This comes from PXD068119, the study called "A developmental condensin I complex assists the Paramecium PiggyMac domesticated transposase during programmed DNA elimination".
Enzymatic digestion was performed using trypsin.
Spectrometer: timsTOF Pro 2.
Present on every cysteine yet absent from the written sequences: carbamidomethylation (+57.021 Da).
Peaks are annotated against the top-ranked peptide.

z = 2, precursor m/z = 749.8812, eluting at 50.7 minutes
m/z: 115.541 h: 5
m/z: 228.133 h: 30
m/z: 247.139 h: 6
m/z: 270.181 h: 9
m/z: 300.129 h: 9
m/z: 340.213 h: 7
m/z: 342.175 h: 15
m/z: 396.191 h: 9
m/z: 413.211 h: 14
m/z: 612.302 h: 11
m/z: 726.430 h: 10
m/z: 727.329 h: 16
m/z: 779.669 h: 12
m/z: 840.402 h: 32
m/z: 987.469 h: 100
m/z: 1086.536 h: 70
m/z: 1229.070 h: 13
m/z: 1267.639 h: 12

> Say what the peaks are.
y5 612.302
y6 +D 727.329
y7 +L 840.402
y8 +F 987.469
y9 +V 1086.536
b2 +LN 228.133
b3 +N 342.175
b4 +A 413.211
b4-NH3 396.191
NNA internal 300.129

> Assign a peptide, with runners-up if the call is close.
LNNAVFLDNTSYK
Assignment confidence: near certain, 99%

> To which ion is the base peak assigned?
m/z 987.469 corresponds to y8, i.e. the last 8 residues (FLDNTSYK), charge 1+.

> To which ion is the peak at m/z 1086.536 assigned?
m/z: 1086.536 | Ion: y9 | Description: the last 9 residues (VFLDNTSYK), charge 1+